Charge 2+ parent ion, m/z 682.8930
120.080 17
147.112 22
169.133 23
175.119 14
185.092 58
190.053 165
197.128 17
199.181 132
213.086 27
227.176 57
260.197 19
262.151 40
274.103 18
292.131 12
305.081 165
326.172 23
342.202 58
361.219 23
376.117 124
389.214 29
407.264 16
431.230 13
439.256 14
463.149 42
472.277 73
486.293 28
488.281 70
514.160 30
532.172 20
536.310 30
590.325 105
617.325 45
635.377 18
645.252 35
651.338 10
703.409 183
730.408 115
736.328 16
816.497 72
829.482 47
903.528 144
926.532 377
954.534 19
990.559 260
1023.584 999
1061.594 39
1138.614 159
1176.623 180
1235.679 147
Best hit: ILDPPVLEVGNAK
Match confidence: confident, 99%
Elemental formula: C62H105N15O19; Calculated monoisotopic mass: 1363.7711 Da; Share of listed intensity explained: 54%; Bonds covered: 9 of 12; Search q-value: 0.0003; Protein: Protein argonaute-2-like (LOC113497680, A0A7E5VYF7); Residues: 648-660; Order not shown by the fragments: G10-A12
Peak annotations:
120.080 17 unassigned
147.112 22 y1
169.133 23 PV-CO internal
175.119 14 unassigned
185.092 58 DP-CO internal
190.053 165 unassigned
197.128 17 PV internal
199.181 132 a2
213.086 27 DP internal
227.176 57 b2
260.197 19 unassigned
262.151 40 unassigned
274.103 18 unassigned
292.131 12 unassigned
305.081 165 unassigned
326.172 23 LDP internal
342.202 58 b3
361.219 23 unassigned
376.117 124 unassigned
389.214 29 y4
407.264 16 PPVL internal
431.230 13 unassigned
439.256 14 b4
463.149 42 unassigned
472.277 73 unassigned
486.293 28 unassigned
488.281 70 y5
514.160 30 unassigned
532.172 20 unassigned
536.310 30 b5
590.325 105 unassigned
617.325 45 y6
635.377 18 b6
645.252 35 unassigned
651.338 10 unassigned
703.409 183 unassigned
730.408 115 y7
736.328 16 unassigned
816.497 72 unassigned
829.482 47 y8
903.528 144 unassigned
926.532 377 y9
954.534 19 unassigned
990.559 260 unassigned
1023.584 999 y10
1061.594 39 unassigned
1138.614 159 y11
1176.623 180 unassigned
1235.679 147 unassigned

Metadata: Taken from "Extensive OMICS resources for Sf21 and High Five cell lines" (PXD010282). The study covers Spodoptera frugiperda and Trichoplusia ni. Experimental condition: strain: High Five; material: cells; extract: tryptic peptides, high pH reversed-phase prefractionated; method: MaxQuant Andromeda peak list, HCD FTMS. Digestion: trypsin. The software merged each recognised isotope cluster into one peak at charge 1.